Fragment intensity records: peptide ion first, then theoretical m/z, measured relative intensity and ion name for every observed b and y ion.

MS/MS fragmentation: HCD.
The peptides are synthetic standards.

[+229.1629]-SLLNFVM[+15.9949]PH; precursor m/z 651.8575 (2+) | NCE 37
BEGIN PEAKS
[156.077,50] (y1)
[253.130,63] (y2)
[317.202,7] (b1)
[400.165,4] (y3)
[430.286,17] (b2)
[543.370,23] (b3)
[657.413,85] (b4)
[804.482,100] (b5)
[903.550,65] (b6)
[1050.586,13] (b7)
END PEAKS

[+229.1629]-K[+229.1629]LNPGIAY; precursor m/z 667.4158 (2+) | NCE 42
BEGIN PEAKS
[182.081,8] (y1)
[253.118,4] (y2)
[456.308,17] (b4^2+)
[484.818,100] (b5^2+)
[520.277,3] (y5)
[541.360,10] (b6^2+)
[576.879,4] (b7^2+)
[587.428,12] (b1)
[700.512,5] (b2)
[814.555,19] (b3)
[911.608,1] (b4)
[968.629,7] (b5)
END PEAKS

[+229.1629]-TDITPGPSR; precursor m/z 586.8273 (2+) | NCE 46
BEGIN PEAKS
[175.119,40] (y1)
[262.151,1] (y2)
[331.218,12] (b1)
[359.204,6] (y3)
[416.225,4] (y4)
[446.245,100] (b2)
[513.278,32] (y5)
[559.329,31] (b3)
[614.326,7] (y6)
[660.377,22] (b4)
[727.410,36] (y7)
[757.429,2] (b5)
[814.451,13] (b6)
[842.437,7] (y8)
END PEAKS

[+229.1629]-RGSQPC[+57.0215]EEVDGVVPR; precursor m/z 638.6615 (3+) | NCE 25
BEGIN PEAKS
[175.119,4] (y1)
[272.172,8] (y2)
[329.695,10] (b4^2+)
[371.240,5] (y3)
[378.222,3] (b5^2+)
[458.237,9] (b6^2+)
[470.309,2] (y4)
[522.758,17] (b7^2+)
[527.330,53] (y5)
[587.280,30] (b8^2+)
[628.801,12] (y11^2+)
[636.814,20] (b9^2+)
[642.357,20] (y6)
[658.383,7] (b4)
[694.327,100] (b10^2+)
[722.838,9] (b11^2+)
[741.425,13] (y7)
[772.372,13] (b12^2+)
[821.906,26] (b13^2+)
[870.468,12] (y8)
[999.511,10] (y9)
[1044.509,1] (b7)
[1159.541,3] (y10)
[1173.552,2] (b8)
[1256.594,4] (y11)
END PEAKS

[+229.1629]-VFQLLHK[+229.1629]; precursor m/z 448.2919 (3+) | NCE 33
BEGIN PEAKS
[257.171,90] (y2^2+)
[313.713,12] (y3^2+)
[329.239,11] (b1)
[370.255,3] (y4^2+)
[376.276,64] (y1)
[476.307,22] (b2)
[484.300,4] (b6^2+)
[507.819,3] (y6^2+)
[513.335,100] (y2)
[604.366,71] (b3)
[626.419,17] (y3)
[717.450,50] (b4)
[739.503,3] (y4)
[830.534,16] (b5)
END PEAKS

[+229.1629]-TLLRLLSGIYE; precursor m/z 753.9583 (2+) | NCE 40
BEGIN PEAKS
[148.060,35] (y1)
[311.124,100] (y2)
[331.218,37] (b1)
[413.789,11] (b5^2+)
[444.302,41] (b2)
[470.331,11] (b6^2+)
[513.847,14] (b7^2+)
[542.358,81] (b8^2+)
[557.386,33] (b3)
[598.900,53] (b9^2+)
[680.432,17] (b10^2+)
[713.487,11] (b4)
[950.531,6] (y8)
[1063.615,8] (y9)
[1083.709,33] (b8)
[1176.699,16] (y10)
[1196.793,11] (b9)
END PEAKS

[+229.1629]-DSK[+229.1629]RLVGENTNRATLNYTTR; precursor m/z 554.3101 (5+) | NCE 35
BEGIN PEAKS
[175.119,86] (y1)
[270.642,5] (y4^2+)
[276.167,23] (y2)
[315.868,34] (b4^3+)
[345.197,39] (b1)
[353.562,5] (b5^3+)
[377.214,52] (y3)
[386.585,6] (b6^3+)
[395.247,27] (b3^2+)
[405.592,6] (b7^3+)
[432.229,3] (b2)
[448.606,34] (b8^3+)
[473.298,4] (b4^2+)
[486.621,35] (b9^3+)
[520.303,27] (b10^3+)
[540.278,59] (y4)
[548.299,16] (y9^2+)
[558.318,100] (b11^3+)
[610.351,3] (b12^3+)
[655.844,16] (y11^2+)
[660.352,15] (y17^3+)
[667.713,6] (b14^3+)
[705.408,15] (b15^3+)
[712.866,27] (y12^2+)
[729.427,6] (b9^2+)
[743.422,58] (b16^3+)
[767.405,19] (y6)
[777.387,8] (y13^2+)
[805.898,30] (y14^2+)
[855.432,9] (y15^2+)
[868.452,13] (y7)
[911.974,9] (y16^2+)
[939.489,15] (y8)
END PEAKS